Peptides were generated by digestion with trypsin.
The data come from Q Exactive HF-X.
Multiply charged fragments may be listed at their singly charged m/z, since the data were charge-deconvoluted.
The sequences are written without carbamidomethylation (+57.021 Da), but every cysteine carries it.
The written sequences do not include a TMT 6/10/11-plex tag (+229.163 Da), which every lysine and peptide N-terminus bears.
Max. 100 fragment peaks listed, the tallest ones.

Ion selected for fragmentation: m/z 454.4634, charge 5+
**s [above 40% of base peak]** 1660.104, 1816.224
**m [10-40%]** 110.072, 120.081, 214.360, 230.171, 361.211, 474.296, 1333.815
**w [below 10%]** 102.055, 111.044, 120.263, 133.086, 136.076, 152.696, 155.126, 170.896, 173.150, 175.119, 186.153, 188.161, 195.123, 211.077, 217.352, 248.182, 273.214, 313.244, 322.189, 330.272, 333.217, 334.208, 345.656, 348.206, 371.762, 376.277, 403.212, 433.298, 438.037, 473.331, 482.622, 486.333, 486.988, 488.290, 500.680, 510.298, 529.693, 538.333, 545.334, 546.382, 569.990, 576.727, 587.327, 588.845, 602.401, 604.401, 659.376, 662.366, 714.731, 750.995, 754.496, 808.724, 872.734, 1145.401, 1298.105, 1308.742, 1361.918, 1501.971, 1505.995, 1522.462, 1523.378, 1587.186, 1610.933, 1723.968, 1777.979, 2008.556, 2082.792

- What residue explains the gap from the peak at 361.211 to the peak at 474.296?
  Observed difference: 113.085. Matching residue: leucine or isoleucine (L/I). Residue mass: 113.084.

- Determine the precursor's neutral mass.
  Neutral mass: 2267.281 Da; formula: (m/z − 1.00728) × 5.

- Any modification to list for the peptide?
  Nope.

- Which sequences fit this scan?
  MLANFESGKHKYR 99%

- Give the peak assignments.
  intact tag = 230.171, y7 = 1333.815, b1 = 361.211, imm(F) = 120.081, b2 = 474.296, imm(H) = 110.072, y1 = 175.119, y10 = 1723.968, b4 = 659.376, imm(E) = 102.055, y11-NH3 = 1777.979, b3 = 545.334, y8³⁺ = 488.290, imm(Y) = 136.076, a1 = 333.217

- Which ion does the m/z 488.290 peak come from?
  m/z 488.290 is y8³⁺: the last 8 residues (ESGKHKYR), charge 3+.